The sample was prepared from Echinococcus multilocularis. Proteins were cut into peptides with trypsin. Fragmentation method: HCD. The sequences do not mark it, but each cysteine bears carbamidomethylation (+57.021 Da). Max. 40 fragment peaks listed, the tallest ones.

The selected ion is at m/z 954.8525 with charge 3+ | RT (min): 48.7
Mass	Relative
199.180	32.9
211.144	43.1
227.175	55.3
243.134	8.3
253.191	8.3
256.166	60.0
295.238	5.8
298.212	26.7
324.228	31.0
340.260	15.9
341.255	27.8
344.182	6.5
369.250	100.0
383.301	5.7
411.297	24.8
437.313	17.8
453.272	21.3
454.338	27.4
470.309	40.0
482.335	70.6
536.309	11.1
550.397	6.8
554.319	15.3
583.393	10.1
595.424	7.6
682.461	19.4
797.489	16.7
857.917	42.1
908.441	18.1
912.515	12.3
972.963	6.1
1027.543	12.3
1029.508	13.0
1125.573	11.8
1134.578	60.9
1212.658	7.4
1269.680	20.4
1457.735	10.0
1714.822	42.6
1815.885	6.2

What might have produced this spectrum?
LLIAAIPLLETPCGMGGKDDDVLPVVR
Probability correct: 0.99

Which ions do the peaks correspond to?
199.180 is a2, 211.144 is int IP, 227.175 is b2, 243.134 is int LE, 256.166 is int IAA, 298.212 is int LIA, 324.228 is int IPL, 340.260 is b3, 344.182 is int LET, 369.250 is int LIAA, 383.301 is a4, 411.297 is b4, 437.313 is int IPLL, 453.272 is int PLLE, 454.338 is a5, 470.309 is y4, 482.335 is b5, 554.319 is int PLLET, 583.393 is y5, 595.424 is b6, 682.461 is y6, 797.489 is y7, 857.917 is y16^2, 908.441 is y17^2, 912.515 is y8, 972.963 is y18^2, 1027.543 is y9, 1029.508 is y19^2, 1125.573 is y21-H2O^2, 1134.578 is y21^2, 1212.658 is y11, 1269.680 is y12, 1457.735 is y14, 1714.822 is y16, 1815.885 is y17

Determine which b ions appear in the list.
b2, b3, b4, b5 and b6.

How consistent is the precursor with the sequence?
A theoretical m/z of 954.8538 puts the error at -1.3 ppm.

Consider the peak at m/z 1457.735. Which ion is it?
It is y14 at m/z 1457.735: the last 14 residues (GMGGKDDDVLPVVR), charge 1+.